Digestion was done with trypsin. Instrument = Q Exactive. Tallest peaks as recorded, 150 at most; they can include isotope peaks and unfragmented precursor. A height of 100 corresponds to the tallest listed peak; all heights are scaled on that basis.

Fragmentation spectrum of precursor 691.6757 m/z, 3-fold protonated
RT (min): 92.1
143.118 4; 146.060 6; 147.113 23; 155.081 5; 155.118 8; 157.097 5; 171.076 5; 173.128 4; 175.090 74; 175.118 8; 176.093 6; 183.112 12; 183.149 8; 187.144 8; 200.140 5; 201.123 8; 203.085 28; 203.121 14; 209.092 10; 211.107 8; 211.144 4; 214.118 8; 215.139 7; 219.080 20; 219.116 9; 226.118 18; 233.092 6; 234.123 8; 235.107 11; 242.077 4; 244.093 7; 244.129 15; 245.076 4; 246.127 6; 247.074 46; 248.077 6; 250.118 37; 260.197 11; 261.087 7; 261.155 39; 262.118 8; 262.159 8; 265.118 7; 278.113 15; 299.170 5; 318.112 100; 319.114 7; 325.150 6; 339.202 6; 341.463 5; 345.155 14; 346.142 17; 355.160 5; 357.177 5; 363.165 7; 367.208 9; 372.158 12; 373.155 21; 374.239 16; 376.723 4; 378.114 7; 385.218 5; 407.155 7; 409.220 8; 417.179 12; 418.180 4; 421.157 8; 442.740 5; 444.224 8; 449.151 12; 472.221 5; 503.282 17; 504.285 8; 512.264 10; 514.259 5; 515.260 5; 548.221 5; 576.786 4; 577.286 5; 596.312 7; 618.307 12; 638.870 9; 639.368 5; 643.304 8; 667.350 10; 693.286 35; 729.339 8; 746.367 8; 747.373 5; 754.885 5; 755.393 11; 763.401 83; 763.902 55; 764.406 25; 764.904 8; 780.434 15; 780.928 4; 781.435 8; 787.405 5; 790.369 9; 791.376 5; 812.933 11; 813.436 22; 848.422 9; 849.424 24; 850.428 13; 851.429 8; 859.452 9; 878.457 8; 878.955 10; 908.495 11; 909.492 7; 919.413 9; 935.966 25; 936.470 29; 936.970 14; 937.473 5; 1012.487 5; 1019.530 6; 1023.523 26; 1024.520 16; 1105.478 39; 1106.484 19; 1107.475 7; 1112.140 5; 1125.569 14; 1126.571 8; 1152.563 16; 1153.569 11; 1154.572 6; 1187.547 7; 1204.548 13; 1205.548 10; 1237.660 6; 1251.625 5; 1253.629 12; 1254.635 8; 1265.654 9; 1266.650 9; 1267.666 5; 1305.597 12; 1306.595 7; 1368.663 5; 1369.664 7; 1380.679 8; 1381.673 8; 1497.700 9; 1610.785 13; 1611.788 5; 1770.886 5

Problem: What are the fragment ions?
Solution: 318.112 = b3; 763.401 = y13(2+); 175.090 = a2; 763.902 = y13(2+) iso1; 261.155 = y2; 936.470 = y16(2+) iso1; 203.085 = b2; 764.406 = y13(2+) iso2; 935.966 = y16(2+); 147.113 = y1; 346.142 = DMV internal; 503.282 = y4; 374.239 = y3; 244.129 = y2-NH3; 936.970 = y16(2+) iso2; 449.151 = b4; 618.307 = y5; 812.933 = y14(2+); 667.350 = PLRDNA internal; 878.955 = y15(2+) iso1; 859.452 = y7; 764.904 = y13(2+) iso3; 729.339 = y6-NH3; 746.367 = y6; 421.157 = a4; 262.159 = y2 iso1; 504.285 = y4 iso1; 878.457 = y15(2+); 378.114 = MDM internal; 596.312 = PLRDN internal; 319.114 = b3 iso1; 176.093 = a2 iso1; 548.221 = b5; 299.170 = NAL internal; 937.473 = y16(2+) iso3; 357.177 = LQD internal; 747.373 = y6 iso1; 754.885 = y13-NH3(2+); 514.259 = y9-NH3(2+); 385.218 = LRD internal

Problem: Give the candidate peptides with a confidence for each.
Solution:
  AMDMVPLRDNALQDELNK (99%)

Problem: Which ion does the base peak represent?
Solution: m/z: 318.112 | Ion: b3 | Description: the first 3 residues (AMD), charge 1+

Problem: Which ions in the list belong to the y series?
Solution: y1, y2, y3, y4, y5, y6, y7, y13, y14, y15 and y16.

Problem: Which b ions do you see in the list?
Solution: b2, b3, b4 and b5.